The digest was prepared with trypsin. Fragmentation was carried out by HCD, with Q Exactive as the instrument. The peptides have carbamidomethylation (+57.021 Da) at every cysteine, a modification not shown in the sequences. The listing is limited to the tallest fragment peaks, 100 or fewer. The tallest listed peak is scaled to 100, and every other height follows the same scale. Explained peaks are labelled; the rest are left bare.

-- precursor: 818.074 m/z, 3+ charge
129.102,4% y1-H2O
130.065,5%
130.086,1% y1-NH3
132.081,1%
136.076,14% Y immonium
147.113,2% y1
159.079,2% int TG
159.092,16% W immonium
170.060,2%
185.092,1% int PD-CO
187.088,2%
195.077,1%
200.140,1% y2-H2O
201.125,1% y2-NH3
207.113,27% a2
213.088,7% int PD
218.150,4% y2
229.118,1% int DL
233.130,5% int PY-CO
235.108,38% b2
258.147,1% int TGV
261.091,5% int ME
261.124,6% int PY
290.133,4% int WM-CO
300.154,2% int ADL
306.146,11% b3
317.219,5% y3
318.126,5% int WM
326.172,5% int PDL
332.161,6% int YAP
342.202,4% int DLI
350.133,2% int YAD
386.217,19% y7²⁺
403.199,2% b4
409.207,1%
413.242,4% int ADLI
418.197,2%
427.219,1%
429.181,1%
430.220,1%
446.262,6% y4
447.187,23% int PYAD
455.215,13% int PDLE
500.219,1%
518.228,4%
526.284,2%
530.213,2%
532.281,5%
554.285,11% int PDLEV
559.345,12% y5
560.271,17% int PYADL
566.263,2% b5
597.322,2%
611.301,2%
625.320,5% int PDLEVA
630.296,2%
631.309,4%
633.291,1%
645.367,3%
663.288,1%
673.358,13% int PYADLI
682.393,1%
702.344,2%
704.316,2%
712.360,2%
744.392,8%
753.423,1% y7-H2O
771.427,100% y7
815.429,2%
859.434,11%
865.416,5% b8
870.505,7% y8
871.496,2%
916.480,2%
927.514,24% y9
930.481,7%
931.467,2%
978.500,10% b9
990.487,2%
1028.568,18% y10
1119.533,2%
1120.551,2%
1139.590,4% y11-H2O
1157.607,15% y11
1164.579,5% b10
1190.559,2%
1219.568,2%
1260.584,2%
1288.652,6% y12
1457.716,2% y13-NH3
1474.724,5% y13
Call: AYAPYADLIWMETGVPDLEVAK, confident
Modifications: none
Calculated monoisotopic mass: 2451.2032 Da
Matched intensity: 84%
Bond coverage: 17 of 21